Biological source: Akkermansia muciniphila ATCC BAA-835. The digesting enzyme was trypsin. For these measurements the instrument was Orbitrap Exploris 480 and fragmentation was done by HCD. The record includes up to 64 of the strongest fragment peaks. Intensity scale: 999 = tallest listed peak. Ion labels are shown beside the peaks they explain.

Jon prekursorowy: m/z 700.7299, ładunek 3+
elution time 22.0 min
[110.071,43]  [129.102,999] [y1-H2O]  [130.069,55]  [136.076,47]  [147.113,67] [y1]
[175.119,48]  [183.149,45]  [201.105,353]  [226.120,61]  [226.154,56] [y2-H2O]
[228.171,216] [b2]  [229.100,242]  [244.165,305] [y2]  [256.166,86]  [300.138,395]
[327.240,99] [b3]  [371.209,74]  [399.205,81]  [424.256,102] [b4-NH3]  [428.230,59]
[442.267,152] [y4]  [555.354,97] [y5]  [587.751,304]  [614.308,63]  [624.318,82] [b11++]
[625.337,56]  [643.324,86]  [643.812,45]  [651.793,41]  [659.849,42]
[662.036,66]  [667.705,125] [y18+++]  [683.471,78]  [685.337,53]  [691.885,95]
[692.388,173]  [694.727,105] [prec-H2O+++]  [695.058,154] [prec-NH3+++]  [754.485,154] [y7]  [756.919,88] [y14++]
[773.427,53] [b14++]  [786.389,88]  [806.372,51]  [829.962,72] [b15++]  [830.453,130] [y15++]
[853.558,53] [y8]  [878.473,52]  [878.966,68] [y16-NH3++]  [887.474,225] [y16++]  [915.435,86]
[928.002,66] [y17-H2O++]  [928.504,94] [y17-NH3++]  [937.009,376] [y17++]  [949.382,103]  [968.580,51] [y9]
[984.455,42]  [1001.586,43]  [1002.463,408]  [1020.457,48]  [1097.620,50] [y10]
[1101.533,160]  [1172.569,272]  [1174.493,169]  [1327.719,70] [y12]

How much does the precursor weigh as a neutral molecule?
The value is 2099.168 Da, the product of (m/z − 1.00728) and 3.

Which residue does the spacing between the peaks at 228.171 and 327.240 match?
A gap of 99.069 fits valine (V), residue mass 99.068.

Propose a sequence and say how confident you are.
VKVNFGKTEEDVAKLPTPK
ID confidence: near certain, 99%
Close rivals: none in contention